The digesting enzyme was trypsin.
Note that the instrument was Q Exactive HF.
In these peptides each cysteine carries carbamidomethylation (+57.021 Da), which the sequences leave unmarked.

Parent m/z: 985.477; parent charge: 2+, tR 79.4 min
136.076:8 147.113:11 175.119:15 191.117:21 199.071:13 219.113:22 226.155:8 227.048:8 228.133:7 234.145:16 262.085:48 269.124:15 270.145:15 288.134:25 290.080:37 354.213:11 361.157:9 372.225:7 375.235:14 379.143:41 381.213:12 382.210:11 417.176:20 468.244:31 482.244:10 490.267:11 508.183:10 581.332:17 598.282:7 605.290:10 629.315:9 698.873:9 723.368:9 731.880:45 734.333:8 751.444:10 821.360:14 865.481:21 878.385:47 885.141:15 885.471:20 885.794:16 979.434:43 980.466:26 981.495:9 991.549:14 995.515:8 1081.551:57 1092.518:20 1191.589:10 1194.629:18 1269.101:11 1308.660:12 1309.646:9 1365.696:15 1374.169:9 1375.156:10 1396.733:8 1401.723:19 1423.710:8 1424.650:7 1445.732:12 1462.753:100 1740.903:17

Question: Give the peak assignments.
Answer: 147.11 (y1 +K), 234.15 (y2 +S), 381.21 (y3 +F), 468.24 (y4 +S), 581.33 (y5 +L), 865.48 (y8 +NGL), 1081.55 (y10 +TD), 1194.63 (y11 +I), 1365.70 (y13 +GN), 1462.75 (y14 +P), 731.88 (y14^2), 219.11 (b2 +AF), 379.14 (b3 +C), 508.18 (b4 +E), 482.24 (y9-17^2), 1445.73 (y14-17), 723.37 (y14-17^2), 191.12 (a2), 228.13 (internal NI), 262.09 (internal CE-28), 269.12 (internal PGN), 290.08 (internal CE), 382.21 (internal PGNI), 598.28 (internal PGNITD)

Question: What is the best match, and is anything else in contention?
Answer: AFCEPGNITDNGLLSFSK
Certainty: 90%
Lower-ranked matches: n/a

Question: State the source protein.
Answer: Tyrosine--tRNA ligase (A0A7M7QIR2), residues 305 to 322 (not unique: other genes encoding it, 2).

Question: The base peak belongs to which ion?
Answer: m/z 1462.753 is assigned as y14, that is, the last 14 residues (PGNITDNGLLSFSK), charge 1+.

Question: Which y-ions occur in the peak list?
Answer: y1, y2, y3, y4, y5, y8, y10, y11, y13 and y14.

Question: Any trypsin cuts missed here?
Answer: None present.